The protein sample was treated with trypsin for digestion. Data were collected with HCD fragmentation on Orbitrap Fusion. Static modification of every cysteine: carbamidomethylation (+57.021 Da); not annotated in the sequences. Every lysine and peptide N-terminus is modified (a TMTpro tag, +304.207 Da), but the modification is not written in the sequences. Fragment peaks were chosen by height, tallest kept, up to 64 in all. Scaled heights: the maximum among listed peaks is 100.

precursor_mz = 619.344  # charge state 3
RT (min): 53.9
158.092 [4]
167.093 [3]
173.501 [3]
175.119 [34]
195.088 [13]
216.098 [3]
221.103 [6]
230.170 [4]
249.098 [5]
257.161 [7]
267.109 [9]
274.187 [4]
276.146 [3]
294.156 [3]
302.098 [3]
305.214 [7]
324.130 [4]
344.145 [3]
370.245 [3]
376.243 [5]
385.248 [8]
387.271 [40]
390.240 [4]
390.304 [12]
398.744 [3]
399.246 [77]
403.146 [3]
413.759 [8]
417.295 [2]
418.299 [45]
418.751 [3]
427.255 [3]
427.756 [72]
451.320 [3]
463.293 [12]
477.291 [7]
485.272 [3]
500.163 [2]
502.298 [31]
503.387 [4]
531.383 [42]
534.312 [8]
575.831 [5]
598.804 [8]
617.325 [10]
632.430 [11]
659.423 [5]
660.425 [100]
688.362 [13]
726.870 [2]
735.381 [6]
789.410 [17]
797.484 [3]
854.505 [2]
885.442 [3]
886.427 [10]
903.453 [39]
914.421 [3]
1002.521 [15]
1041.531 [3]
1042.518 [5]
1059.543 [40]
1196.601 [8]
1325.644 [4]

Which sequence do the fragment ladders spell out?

The 3+ precursor ion, m/z 619.344, has neutral mass 1855.010 Da.

Reading from the C-terminal end, the y series starts at water plus a proton (19.018):
y1 175.119: +156.101 = R
y2 274.187: +99.068 = V
y3 387.271: +113.084 = L/I
y4 502.298: +115.027 = D
y5 617.325: +115.027 = D
y6 688.362: +71.037 = A
y7 789.410: +101.048 = T
y8 903.453: +114.043 = N
y9 1002.521: +99.068 = V
y10 1059.543: +57.022 = G
y11 1196.601: +137.058 = H
y12 1325.644: +129.043 = E
Last y -> MH+ (whole peptide): 530.37 = tentatively L/I + L/I, after taking off the terminal +304.21

b ladder as read from the N-terminus, with a proton (1.007) as the base:
b1 418.299: +417.292 = L/I with the terminal +304.21
b2 531.383: +113.084 = L/I
b3 660.425: +129.042 = E
b4 797.484: +137.059 = H
b5 854.505: +57.021 = G

The match is LIEHGVNTADDLVR (calculated mass 1855.012 Da). Caveat: nothing in these steps tells L from I.

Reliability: secure, 99%
Fragment assignments: b3 (660.425) | b4(2+) (399.246) | b5(2+) (427.756) | b1 (418.299) | b2 (531.383) | y3 (387.271) | y10 (1059.543) | y8 (903.453) | y1 (175.119) | y4 (502.298) | y7 (789.410) | y9 (1002.521) | HG internal (195.088) | y6 (688.362) | a1 (390.304) | a3 (632.430) | y8-NH3 (886.427) | y5 (617.325) | EH internal (267.109) | y11(2+) (598.804) | b7(2+) (534.312) | y11 (1196.601) | y2-NH3 (257.161) | whole tag (305.214) | b6(2+) (477.291) | b11(2+) (735.381) | EH-H2O internal (249.098) | y10-NH3 (1042.518) | b8-H2O(2+) (575.831) | b4-H2O(2+) (390.240) | EHG internal (324.130) | y12 (1325.644) | a2 (503.387) | y2 (274.187) | y1-NH3 (158.092) | b4 (797.484) | HGV internal (294.156) | ADD internal (302.098) | HG-CO internal (167.093) | y3-NH3 (370.245) | TADD internal (403.146) | NT internal (216.098) | y4-NH3 (485.272) | b5-H2O(2+) (418.751) | y8-H2O (885.442) | DDL internal (344.145) | y10-H2O (1041.531) | b5 (854.505) | b11-NH3(2+) (726.870)